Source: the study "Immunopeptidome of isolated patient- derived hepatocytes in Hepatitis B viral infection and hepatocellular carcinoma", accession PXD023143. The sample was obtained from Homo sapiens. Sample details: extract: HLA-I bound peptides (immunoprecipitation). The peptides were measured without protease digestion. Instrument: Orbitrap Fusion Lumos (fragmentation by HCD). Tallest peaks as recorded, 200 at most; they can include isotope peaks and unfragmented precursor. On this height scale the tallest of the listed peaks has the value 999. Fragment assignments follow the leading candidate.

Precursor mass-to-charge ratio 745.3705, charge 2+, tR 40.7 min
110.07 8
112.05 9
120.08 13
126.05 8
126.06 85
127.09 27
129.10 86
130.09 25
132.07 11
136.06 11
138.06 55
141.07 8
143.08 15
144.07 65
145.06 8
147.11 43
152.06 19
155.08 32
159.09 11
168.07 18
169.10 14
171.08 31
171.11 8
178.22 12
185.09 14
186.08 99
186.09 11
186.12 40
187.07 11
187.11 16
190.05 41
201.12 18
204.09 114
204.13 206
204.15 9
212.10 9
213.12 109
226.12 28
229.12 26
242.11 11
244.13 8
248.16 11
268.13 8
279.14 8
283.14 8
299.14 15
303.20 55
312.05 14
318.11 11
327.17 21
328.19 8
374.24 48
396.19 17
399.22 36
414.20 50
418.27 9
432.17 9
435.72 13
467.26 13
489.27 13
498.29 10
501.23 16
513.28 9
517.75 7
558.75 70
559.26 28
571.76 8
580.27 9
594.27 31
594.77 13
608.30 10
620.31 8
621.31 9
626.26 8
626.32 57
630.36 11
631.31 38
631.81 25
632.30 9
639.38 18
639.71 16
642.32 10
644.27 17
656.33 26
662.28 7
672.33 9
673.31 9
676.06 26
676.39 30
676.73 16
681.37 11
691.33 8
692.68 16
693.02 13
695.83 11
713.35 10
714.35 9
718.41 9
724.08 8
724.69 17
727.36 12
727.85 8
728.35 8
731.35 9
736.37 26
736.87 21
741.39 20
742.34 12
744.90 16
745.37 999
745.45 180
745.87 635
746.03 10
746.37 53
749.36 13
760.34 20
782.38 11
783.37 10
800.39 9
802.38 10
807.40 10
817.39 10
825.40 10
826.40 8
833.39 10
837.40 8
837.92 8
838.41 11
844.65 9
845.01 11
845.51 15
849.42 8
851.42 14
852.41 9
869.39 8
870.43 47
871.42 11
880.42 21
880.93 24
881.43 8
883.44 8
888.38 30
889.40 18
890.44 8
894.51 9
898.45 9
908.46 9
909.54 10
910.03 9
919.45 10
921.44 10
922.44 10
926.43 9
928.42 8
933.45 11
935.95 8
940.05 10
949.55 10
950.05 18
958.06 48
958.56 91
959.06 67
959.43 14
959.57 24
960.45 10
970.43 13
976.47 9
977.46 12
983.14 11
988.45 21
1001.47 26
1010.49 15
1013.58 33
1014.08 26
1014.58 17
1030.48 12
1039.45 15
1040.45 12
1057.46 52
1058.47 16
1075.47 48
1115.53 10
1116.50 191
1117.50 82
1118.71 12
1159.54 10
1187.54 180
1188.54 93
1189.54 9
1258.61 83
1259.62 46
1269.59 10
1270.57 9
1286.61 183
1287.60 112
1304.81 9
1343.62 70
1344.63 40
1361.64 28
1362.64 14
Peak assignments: 147.11 [y1] | 204.13 [y2] | 303.20 [y3] | 374.24 [y4] | 489.27 [y5] | 620.31 [y6] | 977.46 [y9] | 631.31 [y12^2+] | 695.83 [y13^2+] | 229.12 [b2] | 513.28 [b5] | 642.32 [b6] | 741.39 [b7] | 870.43 [b8] | 435.72 [b8^2+] | 1001.47 [b9] | 1116.50 [b10] | 558.75 [b10^2+] | 1187.54 [b11] | 594.27 [b11^2+] | 1286.61 [b12] | 1343.62 [b13] | 129.10 [y1-H2O] | 130.09 [y1-NH3] | 186.12 [y2-H2O] | 187.11 [y2-NH3] | 268.13 [b3-H2O] | 1269.59 [b12-NH3] | 201.12 [a2] | 1159.54 [a11] | 1258.61 [a12] | 736.37 [parent-H2O^2+] | 745.37 [parent^2+] | 318.11 [int. MDA] | 559.26 [b10^2+ M+1] | 594.77 [b11^2+ M+1] | 631.81 [y12^2+ M+1] | 736.87 [parent-H2O^2+ M+1] | 745.87 [parent^2+ M+1] | 746.37 [parent^2+ M+2] | 1117.50 [b10 M+1] | 1188.54 [b11 M+1] | 1189.54 [b11 M+2] | 1259.62 [a12 M+1] | 1287.60 [b12 M+1] | 1344.63 [b13 M+1]
First choice: VEGAREVEMDAVGK 0.99
PTMs: none; Matched intensity: 56%; Bonds covered: 11 of 13; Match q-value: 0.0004; Precursor neutral mass: 1488.726 Da; Order not shown by the fragments: G3-R5